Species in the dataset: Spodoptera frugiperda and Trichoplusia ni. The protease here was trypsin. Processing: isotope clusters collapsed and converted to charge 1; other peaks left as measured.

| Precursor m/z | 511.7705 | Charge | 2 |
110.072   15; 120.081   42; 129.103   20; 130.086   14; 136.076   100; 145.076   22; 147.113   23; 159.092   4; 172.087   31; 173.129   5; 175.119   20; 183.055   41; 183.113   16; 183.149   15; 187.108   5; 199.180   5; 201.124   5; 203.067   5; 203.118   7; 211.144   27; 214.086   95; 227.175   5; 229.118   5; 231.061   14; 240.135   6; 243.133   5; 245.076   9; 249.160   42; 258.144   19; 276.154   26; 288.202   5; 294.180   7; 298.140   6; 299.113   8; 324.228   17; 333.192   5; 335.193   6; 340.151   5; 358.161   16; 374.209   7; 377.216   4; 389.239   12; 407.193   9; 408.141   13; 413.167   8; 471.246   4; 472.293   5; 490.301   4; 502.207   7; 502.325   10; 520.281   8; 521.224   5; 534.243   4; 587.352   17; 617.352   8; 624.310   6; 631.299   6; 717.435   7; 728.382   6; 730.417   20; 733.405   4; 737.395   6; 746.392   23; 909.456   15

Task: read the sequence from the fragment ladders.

Precursor m/z 511.7705 at 2+ works out to 1021.526 Da neutral mass.

y-ion series, C-terminus onward, starting at 19.018 (water plus a proton):
y1 147.113: +128.095 = K
y2 276.154: +129.041 = E
y3 389.239: +113.085 = L/I
y4 502.325: +113.086 = L/I
y5 617.352: +115.027 = D
y6 746.392: +129.040 = E
y7 909.456: +163.064 = Y
Whole peptide (MH+) minus the last y ion: 113.08 = L/I

Match = LYEDLLEK, mass (calc.) = 1021.533 Da. These steps cannot tell L from I.

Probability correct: 0.90
Assignments:
mz,ion
147.11,y1
276.15,y2
389.24,y3
502.33,y4
617.35,y5
746.39,y6
909.46,y7
521.22,b4
129.10,y1-H2O
130.09,y1-NH3
258.14,y2-H2O
728.38,y6-H2O
249.16,a2
340.15,internal EDL-H2O
358.16,internal EDL
408.14,internal YED
471.25,internal EDLL
136.08,imm Y